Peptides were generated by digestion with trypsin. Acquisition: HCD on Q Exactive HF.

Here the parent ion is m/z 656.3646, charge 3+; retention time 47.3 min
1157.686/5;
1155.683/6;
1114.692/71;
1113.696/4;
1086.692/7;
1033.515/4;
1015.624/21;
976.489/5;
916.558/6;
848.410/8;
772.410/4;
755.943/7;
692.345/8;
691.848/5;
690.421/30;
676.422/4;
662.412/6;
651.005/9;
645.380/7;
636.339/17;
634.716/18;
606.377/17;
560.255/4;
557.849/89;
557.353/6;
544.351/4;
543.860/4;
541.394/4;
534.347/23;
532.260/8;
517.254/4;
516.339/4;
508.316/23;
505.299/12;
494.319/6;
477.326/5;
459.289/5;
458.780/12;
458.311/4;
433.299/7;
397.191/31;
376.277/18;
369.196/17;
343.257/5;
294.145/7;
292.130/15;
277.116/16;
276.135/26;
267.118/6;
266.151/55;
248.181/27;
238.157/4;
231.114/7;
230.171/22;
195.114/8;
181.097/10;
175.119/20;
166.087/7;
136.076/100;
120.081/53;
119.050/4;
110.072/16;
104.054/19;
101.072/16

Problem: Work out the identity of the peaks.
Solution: [(101.072, "Imm-Q"), (104.054, "Imm-M"), (120.081, "Imm-F"), (136.076, "Imm-Y"), (166.087, "y1"), (195.114, "int. PP"), (230.171, "whole tag"), (266.151, "int. PPA"), (276.135, "y2-H2O"), (277.116, "y2-NH3"), (292.130, "int. YQ"), (294.145, "y2"), (397.191, "int. PPAM"), (458.780, "b4(2+)"), (508.316, "b5(2+)"), (557.849, "b6(2+)"), (560.255, "int. PPAMY"), (606.377, "b7(2+)"), (690.421, "b9(2+)"), (755.943, "b10(2+)"), (916.558, "b4"), (1015.624, "b5"), (1086.692, "a6"), (1114.692, "b6")]

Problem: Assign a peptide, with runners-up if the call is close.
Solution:
1) (tmt)-K(tmt)AEEVVPPAMYQF (prob. 99%)